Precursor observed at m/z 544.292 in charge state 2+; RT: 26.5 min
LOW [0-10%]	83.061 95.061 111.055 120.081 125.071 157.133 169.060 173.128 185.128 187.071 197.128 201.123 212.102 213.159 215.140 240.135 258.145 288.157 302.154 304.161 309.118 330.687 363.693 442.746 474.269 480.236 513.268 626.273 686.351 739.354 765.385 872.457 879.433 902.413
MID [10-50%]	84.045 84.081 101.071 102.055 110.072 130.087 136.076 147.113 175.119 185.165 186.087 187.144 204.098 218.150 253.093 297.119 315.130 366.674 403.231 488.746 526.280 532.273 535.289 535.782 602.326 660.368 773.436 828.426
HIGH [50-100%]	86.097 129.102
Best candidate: [Formyl]-TGQIKEVER
Confidence in the match: moderate, 65%
Not ruled out: T[Formyl]GQIKEVER - very low, 10%; another sequence or form - very low, 25%
Too few site-determining ions to place the modification firmly.
Measured neutral mass: 1086.569 Da
Peak assignments (best match):
| m/z | ion |
|---|---|
| 175.119 | y1 |
| 304.161 | y2 |
| 403.231 | y3 |
| 532.273 | y4 |
| 660.368 | y5 |
| 330.687 | y5^2 |
| 187.071 | b2 |
| 315.130 | b3 |
| 442.746 | y7-NH3^2 |
| 169.060 | b2-H2O |
| 297.119 | b3-H2O |
| 102.055 | a1 |
| 535.289 | parent-H2O^2 |
| 535.782 | parent-NH3^2 |
| 84.045 | immonium E-H2O |
| 84.081 | immonium K-NH3 |
| 86.097 | immonium L/I |
| 101.071 | immonium Q |

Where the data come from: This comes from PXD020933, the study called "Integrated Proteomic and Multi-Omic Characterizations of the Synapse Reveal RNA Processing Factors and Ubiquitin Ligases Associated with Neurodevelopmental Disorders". Species in the dataset: Homo sapiens and Mus musculus. Sample conditions: strain: hiPSC-derived induced neurons; material: induced neurons; time: 3 weeks; extract: postsynaptic density fraction. The protease here was trypsin. The instrument was Q Exactive, and the fragmentation method was HCD.